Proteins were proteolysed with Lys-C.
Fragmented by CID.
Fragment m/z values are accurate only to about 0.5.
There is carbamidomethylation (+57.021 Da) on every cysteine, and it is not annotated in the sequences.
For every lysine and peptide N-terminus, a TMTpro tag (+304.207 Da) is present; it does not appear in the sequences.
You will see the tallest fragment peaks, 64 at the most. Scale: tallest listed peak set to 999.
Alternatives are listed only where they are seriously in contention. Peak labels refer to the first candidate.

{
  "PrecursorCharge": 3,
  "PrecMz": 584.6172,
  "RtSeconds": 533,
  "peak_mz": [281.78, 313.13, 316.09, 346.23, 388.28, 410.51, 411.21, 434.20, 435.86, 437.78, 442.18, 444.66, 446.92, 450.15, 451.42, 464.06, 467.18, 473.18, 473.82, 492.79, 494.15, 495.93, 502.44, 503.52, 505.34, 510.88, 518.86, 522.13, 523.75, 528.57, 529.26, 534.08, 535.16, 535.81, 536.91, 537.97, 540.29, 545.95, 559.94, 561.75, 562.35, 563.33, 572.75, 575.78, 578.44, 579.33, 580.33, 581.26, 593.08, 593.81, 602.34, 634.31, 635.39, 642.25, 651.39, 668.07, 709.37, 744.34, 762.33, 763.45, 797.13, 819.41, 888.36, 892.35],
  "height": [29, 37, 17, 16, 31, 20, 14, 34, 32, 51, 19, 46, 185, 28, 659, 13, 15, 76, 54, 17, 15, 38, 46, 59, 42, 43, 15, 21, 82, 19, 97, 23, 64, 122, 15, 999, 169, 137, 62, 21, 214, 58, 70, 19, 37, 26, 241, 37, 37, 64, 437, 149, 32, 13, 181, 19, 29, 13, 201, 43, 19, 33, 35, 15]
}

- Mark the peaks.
  b8-H3PO4++ at 537.97 | y1 at 451.42 | b9-H3PO4++ at 602.34 | y2 at 580.33 | y2-H2O at 562.35 | b4 at 762.33 | y6-H3PO4++ at 446.92 | b3 at 634.31 | b7-H3PO4++ at 473.18 | y7++ at 559.94 | b6-H3PO4++ at 444.66 | b4 M+1 at 763.45 | y7-H3PO4++ at 510.88 | b2 at 505.34 | y6++ at 495.93 | y2 M+1 at 581.26 | b6-H3PO4 at 888.36 | b1 at 434.20 | b5 at 819.41 | b3 M+1 at 635.39 | y3 at 709.37

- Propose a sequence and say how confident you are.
    EAEQGS[Phospho]GEEK | 99%

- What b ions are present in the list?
  b1, b2, b3, b4 and b5.